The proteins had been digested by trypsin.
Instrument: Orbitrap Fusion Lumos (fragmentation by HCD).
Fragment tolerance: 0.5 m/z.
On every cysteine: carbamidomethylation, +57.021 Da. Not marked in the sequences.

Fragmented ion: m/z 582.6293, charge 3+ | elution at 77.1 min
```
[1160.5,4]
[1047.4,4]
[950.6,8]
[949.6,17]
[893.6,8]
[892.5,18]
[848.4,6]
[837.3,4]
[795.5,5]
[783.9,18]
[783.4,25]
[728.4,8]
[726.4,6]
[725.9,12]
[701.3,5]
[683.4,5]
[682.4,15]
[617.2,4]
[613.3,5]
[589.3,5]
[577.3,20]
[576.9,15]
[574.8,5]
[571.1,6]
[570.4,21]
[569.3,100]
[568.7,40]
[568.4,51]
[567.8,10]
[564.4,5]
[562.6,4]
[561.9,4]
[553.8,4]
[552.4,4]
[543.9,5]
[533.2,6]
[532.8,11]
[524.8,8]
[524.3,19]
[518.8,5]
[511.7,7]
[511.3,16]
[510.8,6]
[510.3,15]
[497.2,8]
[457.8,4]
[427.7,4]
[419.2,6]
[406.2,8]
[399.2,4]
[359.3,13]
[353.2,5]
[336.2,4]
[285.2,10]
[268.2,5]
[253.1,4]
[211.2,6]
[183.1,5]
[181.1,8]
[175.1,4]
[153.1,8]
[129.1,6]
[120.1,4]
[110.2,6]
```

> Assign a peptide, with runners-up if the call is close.
  [Carbamyl]-HDGYGSHGPLLPLPSR [high]

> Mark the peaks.
110.2 (imm. H), 153.1 (a1), 175.1 (y1), 181.1 (b1), 268.2 (a2), 285.2 (y5^2+), 353.2 (b3), 359.3 (y3), 399.2 (b7^2+), 427.7 (b8^2+), 524.8 (b15^3+), 532.8 (b10^2+), 543.9 (y10^2+), 552.4 (y5-NH3), 569.3 (y5), 570.4 (y5 iso1), 576.9 (prec-H2O^3+), 589.3 (b11^2+), 682.4 (y6), 683.4 (y6 iso1), 725.9 (y14^2+), 783.4 (y15^2+), 795.5 (y7), 892.5 (y8), 893.6 (y8 iso1), 949.6 (y9), 950.6 (y9 iso1)

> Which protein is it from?
Heterogeneous nuclear ribonucleoprotein L-like (HNRNPLL, Q8WVV9), residues 288 to 303.

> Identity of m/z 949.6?
At m/z 949.6 the ion is y9, which denotes the last 9 residues (GPLLPLPSR), charge 1+.

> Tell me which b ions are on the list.
b1, b3, b7, b8, b10, b11 and b15.